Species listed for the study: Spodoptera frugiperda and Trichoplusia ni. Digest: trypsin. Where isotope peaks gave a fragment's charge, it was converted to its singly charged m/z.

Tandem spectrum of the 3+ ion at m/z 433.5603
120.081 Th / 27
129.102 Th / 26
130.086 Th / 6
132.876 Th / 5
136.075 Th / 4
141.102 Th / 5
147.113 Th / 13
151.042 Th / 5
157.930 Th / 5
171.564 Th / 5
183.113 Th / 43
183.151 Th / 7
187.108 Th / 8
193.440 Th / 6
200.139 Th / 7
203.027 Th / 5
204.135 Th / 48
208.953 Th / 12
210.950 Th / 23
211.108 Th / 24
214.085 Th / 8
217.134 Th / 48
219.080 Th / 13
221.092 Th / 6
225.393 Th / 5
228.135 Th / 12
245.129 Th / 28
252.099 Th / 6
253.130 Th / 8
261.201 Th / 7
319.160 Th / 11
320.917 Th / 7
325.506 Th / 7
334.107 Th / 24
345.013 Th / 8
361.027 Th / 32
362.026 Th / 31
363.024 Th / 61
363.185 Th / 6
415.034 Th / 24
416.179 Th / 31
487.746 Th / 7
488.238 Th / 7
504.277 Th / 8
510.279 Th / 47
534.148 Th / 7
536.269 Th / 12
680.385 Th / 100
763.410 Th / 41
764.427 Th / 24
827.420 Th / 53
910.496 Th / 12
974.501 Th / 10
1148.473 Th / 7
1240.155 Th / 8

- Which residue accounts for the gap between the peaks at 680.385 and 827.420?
  The residue matching the gap of 147.035 is methionine (M) with oxidation, residue mass 147.035.

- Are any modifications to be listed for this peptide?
  Yes. What should be reported: oxidation on M5.

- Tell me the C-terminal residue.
  H, histidine.

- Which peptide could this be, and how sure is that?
  - LNPFM[Oxidation]GLTRPH, 99%

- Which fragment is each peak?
  120.081: imm(F), 200.139: a2, 211.108: b2-NH3, 228.135: b2, 253.130: y2, 487.746: y8++, 504.277: y9-CH4SO++, 510.279: y4, 536.269: y9++, 680.385: y6, 827.420: y7, 910.496: y8-CH4SO

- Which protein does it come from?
  Fumarylacetoacetase (LOC113499314, A0A7E5W5P6, Trichoplusia ni), residues 68 to 78.